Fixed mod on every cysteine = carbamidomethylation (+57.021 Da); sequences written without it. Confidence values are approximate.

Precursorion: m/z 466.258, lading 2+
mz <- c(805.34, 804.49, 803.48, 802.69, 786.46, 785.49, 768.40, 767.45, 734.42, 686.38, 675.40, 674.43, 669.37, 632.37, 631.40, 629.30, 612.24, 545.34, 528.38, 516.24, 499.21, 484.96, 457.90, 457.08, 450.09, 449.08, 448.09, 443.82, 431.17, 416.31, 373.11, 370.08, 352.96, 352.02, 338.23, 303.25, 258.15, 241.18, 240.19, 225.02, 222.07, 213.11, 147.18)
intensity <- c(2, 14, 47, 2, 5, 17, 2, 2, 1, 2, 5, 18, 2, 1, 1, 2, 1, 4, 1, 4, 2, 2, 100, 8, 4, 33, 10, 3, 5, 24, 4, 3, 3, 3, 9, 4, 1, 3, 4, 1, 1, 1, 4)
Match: KEEELGVK - very strong
Calculated mass: 930.5022 Da; Bonds covered: 7 of 7; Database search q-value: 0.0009; Organism: Saccharomyces cerevisiae; Observed mass: 930.501 Da
Identified fragments: 147.18 y1 | 240.19 b2-H2O | 258.15 b2 | 303.25 y3 | 370.08 b3-NH3 | 416.31 y4 | 457.08 prec-H2O++ | 516.24 b4 | 545.34 y5 | 674.43 y6 | 675.40 y6 isotope | 686.38 b6 | 767.45 b7-H2O | 768.40 b7-NH3 | 785.49 b7 | 803.48 y7 | 804.49 y7 isotope

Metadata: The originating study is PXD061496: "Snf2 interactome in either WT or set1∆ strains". Biological source: Saccharomyces cerevisiae. Conditions of this sample: material: Snf2-GFP affinity purification; extract: GFP nanobody pull-down, in-gel trypsin digest. Protease: trypsin. Note that the instrument was Orbitrap Fusion. Low-resolution MS/MS; allow 0.5 m/z on fragment masses.